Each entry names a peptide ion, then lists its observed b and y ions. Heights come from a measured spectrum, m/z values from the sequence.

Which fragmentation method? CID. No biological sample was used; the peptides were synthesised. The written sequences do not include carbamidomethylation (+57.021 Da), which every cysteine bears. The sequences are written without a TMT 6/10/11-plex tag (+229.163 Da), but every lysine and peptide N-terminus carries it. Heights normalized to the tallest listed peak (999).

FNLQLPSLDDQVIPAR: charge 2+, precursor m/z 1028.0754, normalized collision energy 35
343.209:154 (y3)
377.239:46 (b1)
456.293:108 (y4)
457.241:31 (y8^2)
491.282:215 (b2)
555.361:61 (y5)
604.366:246 (b3)
605.825:15 (y11^2)
683.420:476 (y6)
726.396:108 (y13^2)
732.424:876 (b4)
798.447:553 (y7)
839.960:31 (y15^2)
845.508:692 (b5)
913.474:61 (y8)
942.561:31 (b6)
1113.590:92 (y10)
1142.677:15 (b8)
1210.643:999 (y11)
1257.704:292 (b9)
1323.727:215 (y12)
1372.731:323 (b10)
1451.785:123 (y13)
1500.790:46 (b11)
1564.869:92 (y14)
1599.858:61 (b12)
1678.912:61 (y15)
1712.942:138 (b13)
1881.032:46 (b15)

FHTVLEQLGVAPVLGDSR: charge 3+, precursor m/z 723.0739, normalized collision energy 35
262.151:40 (y2)
357.710:20 (b4^2)
372.206:40 (y7^2)
377.239:10 (b1)
407.725:20 (y8^2)
414.252:40 (b5^2)
434.199:40 (y4)
478.774:80 (b6^2)
514.298:10 (b2)
542.803:609 (b7^2)
547.283:50 (y5)
599.345:509 (b8^2)
606.341:20 (y12^2)
615.345:10 (b3)
627.856:999 (b9^2)
646.352:20 (y6)
670.862:10 (y13^2)
677.390:909 (b10^2)
712.909:559 (b11^2)
743.405:849 (y7)
761.435:10 (b12^2)
810.969:60 (b13^2)
814.442:509 (y8)
827.498:50 (b5)
867.511:90 (b14^2)
913.510:170 (y9)
953.535:50 (b16^2)
956.540:70 (b6)
970.532:609 (y10)
1083.616:70 (y11)
1084.599:60 (b7)
1211.674:10 (y12)
1353.773:10 (b10)
1424.810:20 (b11)

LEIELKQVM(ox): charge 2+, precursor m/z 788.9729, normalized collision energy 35
343.254:73 (b1)
472.297:195 (b2)
585.381:97 (b3)
592.886:268 (b6^2)
656.916:731 (b7^2)
706.450:999 (b8^2)
714.424:244 (b4)
750.438:49 (y4)
827.508:97 (b5)
863.522:73 (y5)
992.565:73 (y6)
1105.649:73 (y7)
1184.766:73 (b6)
1234.691:73 (y8)

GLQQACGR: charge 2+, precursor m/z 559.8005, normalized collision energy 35
175.119:20 (y1)
232.140:20 (y2)
287.192:30 (b1)
392.171:20 (y3)
400.276:50 (b2)
463.208:30 (y4)
528.334:999 (b3)
591.267:20 (y5)
656.393:100 (b4)
719.325:50 (y6)
727.430:120 (b5)
832.409:20 (y7)
887.461:70 (b6)
944.482:50 (b7)

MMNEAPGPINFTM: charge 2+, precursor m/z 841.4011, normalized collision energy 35
398.174:10 (y3)
492.251:10 (b2)
512.217:20 (y4)
606.294:10 (b3)
722.354:30 (y6)
735.337:160 (b4)
779.376:20 (y7)
806.374:999 (b5)
876.428:809 (y8)
903.427:10 (b6)
947.466:130 (y9)
960.448:50 (b7)
1170.585:120 (b9)
1190.551:10 (y11)
1284.628:40 (b10)
1431.696:20 (b11)

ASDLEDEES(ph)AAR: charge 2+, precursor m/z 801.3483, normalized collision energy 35
246.156:50 (y2)
301.207:60 (b1)
317.193:180 (y3)
371.642:50 (y6^2)
388.239:70 (b2)
429.155:40 (y7^2)
484.192:40 (y4)
493.677:10 (y8^2)
503.266:659 (b3)
550.219:10 (y9^2)
607.732:40 (y10^2)
613.234:519 (y5)
616.350:90 (b4)
651.248:70 (y11^2)
742.277:210 (y6)
745.393:440 (b5)
857.304:120 (y7)
860.420:999 (b6)
986.346:40 (y8)
989.462:220 (b7)
1099.430:270 (y9)
1118.505:170 (b8)
1214.457:30 (y10)
1285.503:30 (b9)
1301.489:30 (y11)
1356.541:20 (b10)
1427.578:120 (b11)

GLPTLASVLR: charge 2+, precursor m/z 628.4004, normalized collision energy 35
287.192:350 (b1)
288.203:40 (y2)
387.271:10 (y3)
400.276:420 (b2)
474.303:30 (y4)
545.341:50 (y5)
598.376:120 (b4)
658.425:40 (y6)
711.460:120 (b5)
759.472:40 (y7)
782.497:120 (b6)
856.525:999 (y8)
869.529:150 (b7)
968.598:140 (b8)
969.609:130 (y9)
1081.682:170 (b9)

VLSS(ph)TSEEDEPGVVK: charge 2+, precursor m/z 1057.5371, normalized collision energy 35
329.239:100 (b1)
376.276:669 (y1)
442.323:240 (b2)
475.344:350 (y2)
529.355:150 (b3)
551.303:30 (y8^2)
574.413:90 (y3)
615.824:80 (y9^2)
631.434:190 (y4)
659.340:70 (y10^2)
696.353:50 (b4)
709.864:80 (y11^2)
728.487:999 (y5)
793.363:80 (y12^2)
797.401:120 (b5)
836.879:140 (y13^2)
857.529:859 (y6)
884.433:210 (b6)
893.421:130 (y14^2)
972.556:569 (y7)
1013.475:709 (b7)
1101.599:280 (y8)
1142.518:360 (b8)
1230.641:170 (y9)
1257.545:509 (b9)
1317.674:160 (y10)
1386.588:290 (b10)
1418.721:190 (y11)
1483.640:30 (b11)
1540.662:30 (b12)
1585.720:40 (y12)
1639.730:60 (b13)
1672.752:20 (y13)
1738.799:100 (b14)
1785.836:40 (y14)

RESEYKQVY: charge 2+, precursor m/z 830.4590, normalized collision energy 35
386.271:80 (b1)
515.314:60 (b2)
529.790:10 (y6^2)
602.346:40 (b3)
626.359:150 (b6^2)
690.388:729 (b7^2)
731.389:420 (b4)
739.922:999 (b8^2)
766.466:210 (y4)
894.452:60 (b5)
929.529:300 (y5)
1058.572:20 (y6)
1145.604:150 (y7)
1251.710:20 (b6)
1274.647:120 (y8)